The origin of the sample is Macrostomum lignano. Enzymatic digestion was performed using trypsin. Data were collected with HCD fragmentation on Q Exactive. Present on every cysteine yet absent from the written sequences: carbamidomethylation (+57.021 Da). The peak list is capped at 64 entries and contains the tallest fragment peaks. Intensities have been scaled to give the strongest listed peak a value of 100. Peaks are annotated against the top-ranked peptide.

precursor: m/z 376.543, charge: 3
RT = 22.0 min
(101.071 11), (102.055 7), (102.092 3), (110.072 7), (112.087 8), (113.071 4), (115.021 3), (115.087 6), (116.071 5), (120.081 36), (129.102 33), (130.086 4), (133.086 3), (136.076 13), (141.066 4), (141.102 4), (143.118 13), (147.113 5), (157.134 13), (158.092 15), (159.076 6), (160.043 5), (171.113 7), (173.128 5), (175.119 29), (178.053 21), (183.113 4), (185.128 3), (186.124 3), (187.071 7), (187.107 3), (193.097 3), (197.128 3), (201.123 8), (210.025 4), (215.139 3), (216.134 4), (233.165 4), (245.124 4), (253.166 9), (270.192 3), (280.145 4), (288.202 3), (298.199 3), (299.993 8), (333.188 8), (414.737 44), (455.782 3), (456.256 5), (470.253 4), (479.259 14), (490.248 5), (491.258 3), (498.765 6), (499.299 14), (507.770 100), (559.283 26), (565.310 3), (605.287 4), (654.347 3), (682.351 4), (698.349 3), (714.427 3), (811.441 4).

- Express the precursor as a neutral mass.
  1126.607 Da [(m/z − 1.00728) × 3].

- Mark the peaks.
  Imm-E 102.055
Imm-R-NH3 112.087
internal AS-H2O 141.066
a2 143.118
y1-NH3 158.092
internal AS 159.076
b2 171.113
y1 175.119
internal GE 187.071
y2-NH3 245.124
internal LR 270.192
y5++ 280.145
y3 333.188
y7++ 414.737
internal GELR 456.256
y8-H2O++ 470.253
y8++ 479.259
y9-H2O++ 498.765
y9++ 507.770
y5 559.283
y7-NH3 811.441

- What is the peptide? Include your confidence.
  LGELRPEASR
Probability correct: 99%

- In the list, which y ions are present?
  y1, y3, y5, y7, y8 and y9.

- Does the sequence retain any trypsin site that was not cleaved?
  No missed cleavages.